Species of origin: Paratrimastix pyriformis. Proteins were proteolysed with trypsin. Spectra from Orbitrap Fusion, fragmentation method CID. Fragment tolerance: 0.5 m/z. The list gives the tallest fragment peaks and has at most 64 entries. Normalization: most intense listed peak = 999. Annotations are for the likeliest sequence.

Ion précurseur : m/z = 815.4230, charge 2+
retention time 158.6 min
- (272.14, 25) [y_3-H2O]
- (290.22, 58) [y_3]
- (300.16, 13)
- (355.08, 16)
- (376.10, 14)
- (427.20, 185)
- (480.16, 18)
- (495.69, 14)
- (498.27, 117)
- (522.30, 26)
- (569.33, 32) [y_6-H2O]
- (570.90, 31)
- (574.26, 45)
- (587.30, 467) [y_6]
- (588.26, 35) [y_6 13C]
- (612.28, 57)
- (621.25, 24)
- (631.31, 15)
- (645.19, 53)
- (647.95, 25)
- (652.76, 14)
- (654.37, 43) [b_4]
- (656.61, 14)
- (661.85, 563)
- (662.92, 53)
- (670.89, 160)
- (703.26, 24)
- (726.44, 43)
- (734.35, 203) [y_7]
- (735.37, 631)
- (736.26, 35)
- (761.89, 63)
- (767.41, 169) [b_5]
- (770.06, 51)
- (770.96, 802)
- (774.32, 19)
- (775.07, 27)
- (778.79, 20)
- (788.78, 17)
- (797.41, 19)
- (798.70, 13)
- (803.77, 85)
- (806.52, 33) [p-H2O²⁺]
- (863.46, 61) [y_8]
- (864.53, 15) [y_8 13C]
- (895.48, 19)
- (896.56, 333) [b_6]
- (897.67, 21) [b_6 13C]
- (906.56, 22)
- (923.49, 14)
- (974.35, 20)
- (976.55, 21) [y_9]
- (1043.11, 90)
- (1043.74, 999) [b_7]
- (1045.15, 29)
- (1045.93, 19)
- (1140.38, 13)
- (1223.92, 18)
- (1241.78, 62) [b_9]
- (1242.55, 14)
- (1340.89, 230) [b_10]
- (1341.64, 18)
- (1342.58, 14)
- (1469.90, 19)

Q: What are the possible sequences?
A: (tmt)-GFGYIEFPTVEAA
ID confidence: 99%

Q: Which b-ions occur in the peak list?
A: b4, b5, b6, b7, b9 and b10.

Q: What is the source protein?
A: Nucleolin S homeolog (PAPYR_8034, A0ABQ8UBH7), residues 399 to 411.